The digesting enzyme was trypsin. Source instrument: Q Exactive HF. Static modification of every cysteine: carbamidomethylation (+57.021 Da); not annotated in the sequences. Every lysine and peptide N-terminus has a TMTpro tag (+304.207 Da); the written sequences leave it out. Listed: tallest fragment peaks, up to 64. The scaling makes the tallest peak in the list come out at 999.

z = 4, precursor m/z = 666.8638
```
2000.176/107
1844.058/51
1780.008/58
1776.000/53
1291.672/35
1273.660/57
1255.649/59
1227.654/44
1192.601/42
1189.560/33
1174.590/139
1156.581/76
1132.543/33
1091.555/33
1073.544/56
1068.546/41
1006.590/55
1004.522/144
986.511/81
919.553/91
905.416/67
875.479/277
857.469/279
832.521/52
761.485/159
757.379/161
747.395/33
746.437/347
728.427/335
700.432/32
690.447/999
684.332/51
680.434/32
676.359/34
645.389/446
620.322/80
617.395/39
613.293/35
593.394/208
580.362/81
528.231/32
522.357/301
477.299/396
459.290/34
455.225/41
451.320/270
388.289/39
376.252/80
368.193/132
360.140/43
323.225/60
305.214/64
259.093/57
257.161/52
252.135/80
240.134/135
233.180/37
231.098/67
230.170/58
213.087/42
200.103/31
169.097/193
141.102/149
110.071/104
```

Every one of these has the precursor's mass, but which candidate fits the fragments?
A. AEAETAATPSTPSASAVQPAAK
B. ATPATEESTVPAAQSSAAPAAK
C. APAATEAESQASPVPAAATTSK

Final answer: B, ATPATEESTVPAAQSSAAPAAK. In terms of matched b and y ions, the counts are 6 for A, 17 for B and 2 for C.

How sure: firm
Explained peaks:
mz,ion
141.102,PA-CO internal
169.097,PA internal
200.103,AQ internal
213.087,TE-H2O internal
231.098,TE internal
240.134,PAA internal
259.093,EE internal
305.214,cleaved tag
360.140,TEE internal
368.193,PAAQ internal
376.252,b1
451.320,y1
455.225,PAAQS internal
459.290,b2-H2O
477.299,b2
522.357,y2
528.231,PATEE internal
593.394,y3
617.395,a4
645.389,b4
690.447,y4
728.427,b5-H2O
746.437,b5
761.485,y5
832.521,y6
857.469,b6-H2O
875.479,b6
919.553,y7
986.511,b7-H2O
1004.522,b7
1006.590,y8
1073.544,b8-H2O
1091.555,b8
1174.590,b9-H2O
1192.601,b9
1273.660,b10-H2O
1291.672,b10